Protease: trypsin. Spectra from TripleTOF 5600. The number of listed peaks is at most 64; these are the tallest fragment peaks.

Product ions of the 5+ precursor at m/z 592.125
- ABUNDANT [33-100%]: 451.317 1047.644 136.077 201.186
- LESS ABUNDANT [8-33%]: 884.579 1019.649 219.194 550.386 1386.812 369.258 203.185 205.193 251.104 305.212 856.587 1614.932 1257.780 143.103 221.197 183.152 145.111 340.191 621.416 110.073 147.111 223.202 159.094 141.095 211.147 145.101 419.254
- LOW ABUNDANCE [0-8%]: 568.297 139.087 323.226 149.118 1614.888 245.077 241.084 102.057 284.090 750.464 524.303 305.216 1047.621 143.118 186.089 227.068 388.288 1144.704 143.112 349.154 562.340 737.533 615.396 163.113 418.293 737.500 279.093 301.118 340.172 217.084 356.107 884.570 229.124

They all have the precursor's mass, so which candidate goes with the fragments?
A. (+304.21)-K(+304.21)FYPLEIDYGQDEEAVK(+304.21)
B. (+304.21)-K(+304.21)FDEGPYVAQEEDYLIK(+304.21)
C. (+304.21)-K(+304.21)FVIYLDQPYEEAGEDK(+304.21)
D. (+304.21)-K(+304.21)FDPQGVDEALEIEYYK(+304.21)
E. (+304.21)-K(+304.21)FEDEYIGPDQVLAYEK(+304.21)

A.

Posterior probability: 99%
Matched peaks:
| m/z | ion |
|---|---|
| 451.317 | y1 |
| 550.386 | y2 |
| 621.416 | y3 |
| 750.464 | y4 |
| 369.258 | b1^2 |
| 884.579 | b2 |
| 1047.644 | b3 |
| 1144.704 | b4 |
| 1257.780 | b5 |
| 1386.812 | b6 |
| 1614.932 | b8 |
| 856.587 | a2 |
| 1019.649 | a3 |
| 186.089 | int. GQ |
| 227.068 | int. DE-18 |
| 245.077 | int. DE |
| 568.297 | int. PLEID |
| 136.077 | imm(Y) |
| 305.212 | tag ion |